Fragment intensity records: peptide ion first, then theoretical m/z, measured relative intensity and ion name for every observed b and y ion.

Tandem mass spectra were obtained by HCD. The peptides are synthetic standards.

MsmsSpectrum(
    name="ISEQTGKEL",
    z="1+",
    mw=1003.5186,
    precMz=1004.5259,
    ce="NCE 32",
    ms2=[(201.123, 11, "b2"), (261.145, 6, "y2"), (330.166, 10, "b3"), (389.239, 33, "y3"), (446.261, 45, "y4"), (458.225, 20, "b4"), (547.309, 49, "y5"), (559.272, 25, "b5"), (616.294, 11, "b6"), (675.367, 13, "y6"), (744.389, 24, "b7"), (804.410, 13, "y7"), (873.431, 100, "b8"), (891.442, 30, "y8")]
)

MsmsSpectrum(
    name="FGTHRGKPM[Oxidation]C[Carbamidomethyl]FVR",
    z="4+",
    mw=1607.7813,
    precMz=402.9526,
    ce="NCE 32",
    ms2=[(175.119, 17, "y1"), (205.097, 3, "b2"), (262.145, 4, "b7 3+"), (274.187, 7, "y2"), (291.147, 1, "y4 2+"), (389.536, 1, "y9 3+"), (413.191, 17, "y6 2+"), (421.256, 14, "y3"), (435.222, 12, "y10 3+"), (468.904, 17, "y11 3+"), (477.238, 2, "y7 2+"), (487.912, 100, "y12 3+"), (505.749, 3, "y8 2+"), (581.286, 27, "y4"), (583.800, 2, "y9 2+"), (594.774, 2, "b10 2+"), (599.305, 1, "b5"), (652.329, 4, "y10 2+"), (728.322, 4, "y5"), (784.421, 1, "b7"), (825.375, 4, "y6")]
)

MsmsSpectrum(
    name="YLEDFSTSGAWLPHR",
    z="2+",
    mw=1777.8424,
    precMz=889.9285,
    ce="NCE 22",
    ms2=[(175.119, 7, "y1"), (277.155, 6, "b2"), (409.231, 100, "y3"), (521.224, 6, "b4"), (522.315, 30, "y4"), (687.333, 9, "y12 2+"), (708.394, 8, "y5"), (751.855, 24, "y13 2+"), (836.453, 17, "y7"), (923.485, 17, "y8"), (1024.532, 18, "y9"), (1071.463, 6, "b10"), (1111.564, 34, "y10"), (1257.542, 7, "b11"), (1258.633, 20, "y11"), (1370.626, 23, "b12"), (1373.660, 16, "y12"), (1502.702, 7, "y13")]
)

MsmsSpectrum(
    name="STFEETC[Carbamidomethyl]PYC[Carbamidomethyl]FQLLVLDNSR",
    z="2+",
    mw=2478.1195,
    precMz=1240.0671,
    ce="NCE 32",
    ms2=[(175.119, 8, "y1"), (189.087, 4, "b2"), (262.151, 8, "y2"), (336.155, 7, "b3"), (376.194, 57, "y3"), (465.198, 16, "b4"), (491.221, 39, "y4"), (594.241, 11, "b5"), (604.305, 95, "y5"), (695.288, 9, "b6"), (703.373, 60, "y6"), (812.911, 6, "y13 2+"), (816.457, 46, "y7"), (855.319, 5, "b7"), (892.927, 5, "y14 2+"), (929.541, 27, "y8"), (952.372, 2, "b8"), (1057.600, 21, "y9"), (1204.668, 28, "y10"), (1364.699, 25, "y11"), (1422.534, 2, "b11"), (1527.762, 8, "y12"), (1624.815, 100, "y13"), (1784.846, 20, "y14"), (1885.894, 10, "y15")]
)

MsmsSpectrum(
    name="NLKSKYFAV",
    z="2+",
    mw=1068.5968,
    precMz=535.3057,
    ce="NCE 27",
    ms2=[(118.086, 15, "y1"), (189.123, 33, "y2"), (228.134, 44, "b2"), (336.192, 9, "y3"), (356.229, 5, "b3"), (367.713, 1, "b6 2+"), (421.742, 35, "y7 2+"), (441.248, 17, "b7 2+"), (443.261, 5, "b4"), (476.766, 46, "b8 2+"), (478.284, 24, "y8 2+"), (499.255, 5, "y4"), (571.356, 7, "b5"), (627.350, 7, "y5"), (714.382, 67, "y6"), (734.420, 12, "b6"), (842.477, 100, "y7"), (881.488, 20, "b7"), (952.525, 11, "b8"), (955.561, 4, "y8")]
)

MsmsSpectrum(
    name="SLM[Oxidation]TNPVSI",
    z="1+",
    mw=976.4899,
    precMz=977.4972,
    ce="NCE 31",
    ms2=[(132.102, 1, "y1"), (201.123, 9, "b2"), (219.134, 17, "y2"), (318.202, 5, "y3"), (348.159, 37, "b3"), (415.255, 100, "y4"), (449.206, 19, "b4"), (529.298, 11, "y5"), (563.249, 30, "b5"), (630.346, 2, "y6"), (660.302, 19, "b6"), (759.371, 13, "b7"), (846.403, 6, "b8")]
)

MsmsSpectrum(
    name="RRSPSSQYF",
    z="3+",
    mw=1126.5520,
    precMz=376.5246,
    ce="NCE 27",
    ms2=[(166.086, 30, "y1"), (292.667, 2, "b5 2+"), (329.150, 3, "y2"), (336.183, 13, "b6 2+"), (400.212, 100, "b7 2+"), (481.744, 31, "b8 2+"), (671.358, 1, "b6"), (799.417, 7, "b7")]
)